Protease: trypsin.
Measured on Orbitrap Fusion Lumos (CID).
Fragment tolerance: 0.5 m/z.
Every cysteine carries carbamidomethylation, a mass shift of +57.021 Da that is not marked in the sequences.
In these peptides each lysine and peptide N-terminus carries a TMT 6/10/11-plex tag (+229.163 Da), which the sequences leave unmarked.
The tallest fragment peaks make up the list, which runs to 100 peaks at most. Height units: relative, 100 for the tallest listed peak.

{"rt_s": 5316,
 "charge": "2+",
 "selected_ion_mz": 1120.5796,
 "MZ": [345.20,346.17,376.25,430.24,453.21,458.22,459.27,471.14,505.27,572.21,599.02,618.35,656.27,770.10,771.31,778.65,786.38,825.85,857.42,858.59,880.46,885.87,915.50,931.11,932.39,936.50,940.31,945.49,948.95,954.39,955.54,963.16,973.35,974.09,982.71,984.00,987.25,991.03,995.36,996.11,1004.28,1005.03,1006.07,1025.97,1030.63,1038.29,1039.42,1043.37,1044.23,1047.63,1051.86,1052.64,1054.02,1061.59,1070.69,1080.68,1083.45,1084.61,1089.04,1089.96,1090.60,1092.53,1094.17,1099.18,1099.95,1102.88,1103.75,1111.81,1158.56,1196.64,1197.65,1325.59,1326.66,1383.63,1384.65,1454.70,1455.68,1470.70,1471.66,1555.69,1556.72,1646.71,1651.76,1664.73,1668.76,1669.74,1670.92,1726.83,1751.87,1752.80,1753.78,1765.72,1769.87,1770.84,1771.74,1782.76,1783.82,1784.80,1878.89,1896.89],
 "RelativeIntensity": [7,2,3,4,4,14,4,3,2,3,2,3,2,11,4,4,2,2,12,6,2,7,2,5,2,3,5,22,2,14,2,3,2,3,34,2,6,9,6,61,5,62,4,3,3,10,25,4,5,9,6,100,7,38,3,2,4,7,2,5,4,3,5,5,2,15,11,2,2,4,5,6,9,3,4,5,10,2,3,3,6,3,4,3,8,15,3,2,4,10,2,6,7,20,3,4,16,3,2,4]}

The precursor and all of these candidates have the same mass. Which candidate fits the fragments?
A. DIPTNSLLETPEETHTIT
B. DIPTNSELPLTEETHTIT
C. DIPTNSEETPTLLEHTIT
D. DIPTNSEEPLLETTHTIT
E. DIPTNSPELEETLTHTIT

DIPTNSPELEETLTHTIT, candidate E.

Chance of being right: 0.99
Assignments: b2 458.22 | b7 954.39 | b6 857.42 | b14-NH3 1752.80 | b1 345.20 | b14 1769.87 | b10 1325.59 | b6 13C 858.59 | y16-NH3 1765.72 | b11 1454.70 | b8 1083.45 | b13-NH3 1651.76 | a2 430.24 | b9 1196.64 | b2 13C 459.27 | y16 1782.76 | y4-H2O 453.21 | b14-H2O 1751.87 | b12 1555.69 | y4 471.14 | y12 1383.63 | y5 572.21 | b7-H2O 936.50 | y8 915.50 | b4 656.27 | y7 786.38 | b7 13C 955.54 | b14-NH3 13C 1753.78 | y13 1470.70